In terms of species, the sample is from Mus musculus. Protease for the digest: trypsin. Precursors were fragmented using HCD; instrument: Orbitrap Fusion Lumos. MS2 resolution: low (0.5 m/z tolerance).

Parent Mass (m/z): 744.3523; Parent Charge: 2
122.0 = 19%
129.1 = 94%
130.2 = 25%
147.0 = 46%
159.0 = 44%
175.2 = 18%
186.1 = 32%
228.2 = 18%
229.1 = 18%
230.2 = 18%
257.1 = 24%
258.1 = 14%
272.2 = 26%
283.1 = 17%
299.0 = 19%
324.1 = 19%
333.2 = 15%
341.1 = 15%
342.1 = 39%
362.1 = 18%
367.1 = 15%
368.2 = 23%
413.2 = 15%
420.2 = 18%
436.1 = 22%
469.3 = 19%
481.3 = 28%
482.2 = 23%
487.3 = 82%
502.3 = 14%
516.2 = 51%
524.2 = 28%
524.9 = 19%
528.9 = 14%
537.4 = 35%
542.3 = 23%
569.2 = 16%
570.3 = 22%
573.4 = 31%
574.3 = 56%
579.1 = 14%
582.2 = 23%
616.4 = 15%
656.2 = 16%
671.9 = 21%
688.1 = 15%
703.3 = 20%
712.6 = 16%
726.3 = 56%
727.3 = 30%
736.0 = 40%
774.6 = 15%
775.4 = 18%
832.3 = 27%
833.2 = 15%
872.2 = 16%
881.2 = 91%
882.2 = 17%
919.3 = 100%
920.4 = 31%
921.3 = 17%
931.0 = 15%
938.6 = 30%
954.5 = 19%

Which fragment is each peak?
y1-H2O (129.1), y1 (147.0), imm. W (159.0), b3-H2O (324.1), y2 (333.2), b3 (342.1), a4 (413.2), y4-H2O (469.3), y4 (487.3), y9++ (524.2), b5 (569.2), y5 (574.3), b6 (656.2), y6 (703.3), y7 (832.3), y7 M+1 (833.2), y8 (919.3), y8 M+1 (920.4)

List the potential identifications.
(-17.03)-QTEVKSEESPGWK
Certainty: 99%
Runners-up: none close

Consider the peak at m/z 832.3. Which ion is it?
You are looking at y7 at m/z 832.3, which corresponds to the last 7 residues (EESPGWK), charge 1+.

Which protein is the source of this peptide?
RRP15-like protein (Rrp15, Q9CYX7), residues 234 to 246.

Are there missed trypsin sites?
Cleavage was missed after K5, for a total of 1.

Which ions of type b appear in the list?
b3, b5 and b6.